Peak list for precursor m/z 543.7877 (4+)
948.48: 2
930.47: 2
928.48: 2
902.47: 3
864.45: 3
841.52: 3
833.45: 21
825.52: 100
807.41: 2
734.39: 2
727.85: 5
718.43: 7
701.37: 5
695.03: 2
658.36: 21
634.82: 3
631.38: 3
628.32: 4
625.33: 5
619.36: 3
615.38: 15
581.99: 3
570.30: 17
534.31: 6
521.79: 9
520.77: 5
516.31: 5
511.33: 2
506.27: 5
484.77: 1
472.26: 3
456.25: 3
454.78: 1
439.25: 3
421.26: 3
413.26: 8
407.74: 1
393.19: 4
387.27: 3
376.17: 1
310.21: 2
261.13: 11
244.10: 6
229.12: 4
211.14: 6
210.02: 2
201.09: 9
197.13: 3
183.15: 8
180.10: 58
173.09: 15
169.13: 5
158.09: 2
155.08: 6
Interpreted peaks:
  158.09 y1-NH3
  173.09 a2
  201.09 b2
  376.17 y3-NH3
  393.19 y3
  506.27 y4
  581.99 y14+++
  619.36 y5
  718.43 y6
  727.85 b12++
  807.41 y13-NH3++
  833.45 y7
  928.48 y15-NH3++
  930.47 y8-H2O
  948.48 y8
Match: AEVELC[+57.0215]RPLRN[+0.9840]DVLISMR (moderate, 80%); AEVELC[+57.0215]RPLR[+0.9840]NDVLISMR (very weak, 10%)
The doubt is over which residue is modified.

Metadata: Origin (species): Salmo salar. Sample conditions: material: blood plasma. The digestion used trypsin. For these measurements the instrument was Q Exactive.